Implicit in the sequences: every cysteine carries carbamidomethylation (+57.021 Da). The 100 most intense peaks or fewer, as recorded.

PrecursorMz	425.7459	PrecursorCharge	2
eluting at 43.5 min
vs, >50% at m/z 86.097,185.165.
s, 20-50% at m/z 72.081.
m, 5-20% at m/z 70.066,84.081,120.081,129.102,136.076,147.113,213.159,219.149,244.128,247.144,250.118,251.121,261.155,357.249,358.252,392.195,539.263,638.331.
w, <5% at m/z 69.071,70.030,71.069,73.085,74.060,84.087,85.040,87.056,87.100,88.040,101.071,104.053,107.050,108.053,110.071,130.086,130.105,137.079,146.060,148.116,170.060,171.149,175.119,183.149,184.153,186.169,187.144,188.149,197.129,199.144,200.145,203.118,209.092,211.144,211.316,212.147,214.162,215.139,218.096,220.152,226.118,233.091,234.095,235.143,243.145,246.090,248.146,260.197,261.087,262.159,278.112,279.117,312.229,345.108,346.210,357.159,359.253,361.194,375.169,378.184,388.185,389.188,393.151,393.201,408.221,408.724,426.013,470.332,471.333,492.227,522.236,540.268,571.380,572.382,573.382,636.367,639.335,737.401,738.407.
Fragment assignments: 147.113 is y1 +K; 261.155 is y2 +N; 392.195 is y3 +M; 539.263 is y4 +F; 638.331 is y5 +V; 737.401 is y6 +V; 213.159 is b2 +LV; 312.229 is b3 +V; 129.102 is y1-H2O; 130.086 is y1-NH3; 243.145 is y2-H2O; 244.128 is y2-NH3; 375.169 is y3-NH3; 522.236 is y4-NH3; 185.165 is a2; 171.149 is VV-CO internal; 199.144 is VV internal; 218.096 is MN-CO internal; 219.149 is VF-CO internal; 246.090 is MN internal; 247.144 is VF internal; 251.121 is FM-CO internal; 279.117 is FM internal; 346.210 is VVF internal; 378.184 is VFM internal; 492.227 is VFMN internal; 72.081 is immonium V; 84.081 is immonium K-NH3; 86.097 is immonium L/I; 87.056 is immonium N; 104.053 is immonium M; 120.081 is immonium F; 73.085 is immonium V M+1; 87.100 is immonium L/I M+1; 130.105 is y1-H2O M+1; 148.116 is y1 M+1; 186.169 is a2 M+1; 200.145 is VV internal M+1; 214.162 is b2 M+1; 220.152 is VF-CO internal M+1; 248.146 is VF internal M+1; 262.159 is y2 M+1; 393.201 is y3 M+1; 540.268 is y4 M+1; 639.335 is y5 M+1; 738.407 is y6 M+1
Proposed peptide: LVVFMNK (prob. 50%); alternatively IVVFMNK (prob. 50%)
Mass alone cannot separate the I and L versions.
Measured neutral mass: 849.477 Da

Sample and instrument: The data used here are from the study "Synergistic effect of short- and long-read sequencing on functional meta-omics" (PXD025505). The study compares short-read, long-read and hybrid metagenomic assemblies for gene and protein prediction. For one human fecal sample from a healthy volunteer, metatranscriptomic and metaproteomic data were used to check the metagenome-based protein predictions. The single metaproteomic run is searched against the predicted protein databases. Proteins co-extracted from frozen feces (Qiagen AllPrep, APP buffer precipitation); 1 µg run into one SDS gel band, in-gel reduction, alkylation and trypsin digestion; nanoLC-MS/MS with a 120 min gradient on a Q Exactive HF, data-dependent top-10. Sample conditions: organism: human gut metagenome; material: feces; clinical group: healthy; extract: protein fraction from sequential DNA/RNA/protein extraction, in-gel tryptic digest. Proteins were digested with trypsin. The experiment used Q Exactive HF as its mass spectrometer.